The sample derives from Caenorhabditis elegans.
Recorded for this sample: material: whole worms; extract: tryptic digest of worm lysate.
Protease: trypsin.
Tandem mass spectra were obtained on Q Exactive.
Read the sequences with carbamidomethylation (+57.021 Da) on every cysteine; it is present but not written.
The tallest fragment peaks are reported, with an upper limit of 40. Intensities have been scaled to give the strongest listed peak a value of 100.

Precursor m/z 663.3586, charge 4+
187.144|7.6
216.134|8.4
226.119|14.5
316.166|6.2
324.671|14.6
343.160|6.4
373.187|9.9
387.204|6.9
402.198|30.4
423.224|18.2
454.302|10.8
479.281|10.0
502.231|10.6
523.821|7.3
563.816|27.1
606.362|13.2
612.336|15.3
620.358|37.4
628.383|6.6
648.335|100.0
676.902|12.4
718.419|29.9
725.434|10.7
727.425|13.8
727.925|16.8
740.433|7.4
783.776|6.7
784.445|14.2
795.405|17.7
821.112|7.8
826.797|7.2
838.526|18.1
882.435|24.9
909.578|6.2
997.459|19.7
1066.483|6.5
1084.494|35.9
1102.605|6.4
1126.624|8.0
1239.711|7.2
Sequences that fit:
  SKGEPIKPFAAILTLSDSFPQFEK	99%
Molecular formula: C124H192N28O36 | Monoisotopic mass: 2649.4054 Da | Precursor error: -0.0 ppm | Cleavages seen: 14 of 23 | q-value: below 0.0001 | Source protein: Ubiquitin carboxyl-terminal hydrolase 14 (usp-14, Q17361) | Measured neutral mass: 2649.405 Da | Order taken from the database: S1-K2, G3-E4, P5-I6, P8-A11, P20-Q21, F22-K24
Interpreted peaks: [(423.224, "y3"), (648.335, "y5"), (324.671, "y5++"), (795.405, "y6"), (882.435, "y7"), (997.459, "y8"), (1084.494, "y9"), (216.134, "b2"), (402.198, "b4"), (612.336, "b6"), (740.433, "b7"), (1126.624, "b11"), (563.816, "b11++"), (1239.711, "b12"), (620.358, "b12++"), (676.902, "b13++"), (727.425, "b14++"), (1066.483, "y9-H2O"), (718.419, "b14-H2O++"), (226.119, "int(PQ)"), (316.166, "int(PFA)"), (373.187, "int(FPQ)"), (387.204, "int(PFAA)"), (502.231, "int(PQFE)"), (727.925, "b14++ isotope")]